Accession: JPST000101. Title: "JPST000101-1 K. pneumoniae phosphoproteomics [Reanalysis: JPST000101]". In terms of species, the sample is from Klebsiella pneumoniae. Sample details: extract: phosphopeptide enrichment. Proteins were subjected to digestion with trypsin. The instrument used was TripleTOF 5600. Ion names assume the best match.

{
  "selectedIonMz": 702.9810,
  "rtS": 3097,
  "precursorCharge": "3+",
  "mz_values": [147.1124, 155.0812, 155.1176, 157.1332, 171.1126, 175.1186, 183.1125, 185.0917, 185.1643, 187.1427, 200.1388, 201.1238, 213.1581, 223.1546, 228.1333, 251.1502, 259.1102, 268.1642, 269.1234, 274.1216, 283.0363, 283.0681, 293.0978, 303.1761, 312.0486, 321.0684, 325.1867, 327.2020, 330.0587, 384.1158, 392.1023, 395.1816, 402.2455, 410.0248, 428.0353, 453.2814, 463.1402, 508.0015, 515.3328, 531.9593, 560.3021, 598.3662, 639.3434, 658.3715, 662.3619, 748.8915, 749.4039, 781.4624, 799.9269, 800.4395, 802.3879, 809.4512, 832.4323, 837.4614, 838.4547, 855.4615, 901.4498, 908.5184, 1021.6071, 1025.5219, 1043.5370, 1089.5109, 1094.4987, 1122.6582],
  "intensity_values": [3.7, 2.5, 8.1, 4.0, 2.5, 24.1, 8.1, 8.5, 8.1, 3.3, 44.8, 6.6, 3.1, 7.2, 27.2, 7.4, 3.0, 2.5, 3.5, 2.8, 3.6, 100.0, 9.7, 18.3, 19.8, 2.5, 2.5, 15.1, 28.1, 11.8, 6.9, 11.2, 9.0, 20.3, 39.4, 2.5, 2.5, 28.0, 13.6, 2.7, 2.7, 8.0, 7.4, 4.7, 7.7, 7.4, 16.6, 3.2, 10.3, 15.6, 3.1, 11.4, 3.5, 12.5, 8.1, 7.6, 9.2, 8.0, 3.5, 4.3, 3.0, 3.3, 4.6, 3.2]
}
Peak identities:
175.1186	y1
303.1761	y2
402.2455	y3
515.3328	y4
662.3619	y5
749.4039	y6
228.1333	b2
327.2020	b3
598.3662	y5-CH4SO
832.4323	y7-H2O
200.1388	a2
392.1023	C(cam)C(cam)A internal
463.1402	C(cam)C(cam)AA internal
Suggested sequence: NIVLC(cam)C(cam)AAGMS(ph)TSM(ox)LVQR 60%; or NIVLC(cam)C(cam)AAGMST(ph)SM(ox)LVQR 25%; or anything else 15%
Localization is not certain.
Observed mass: 2105.921 Da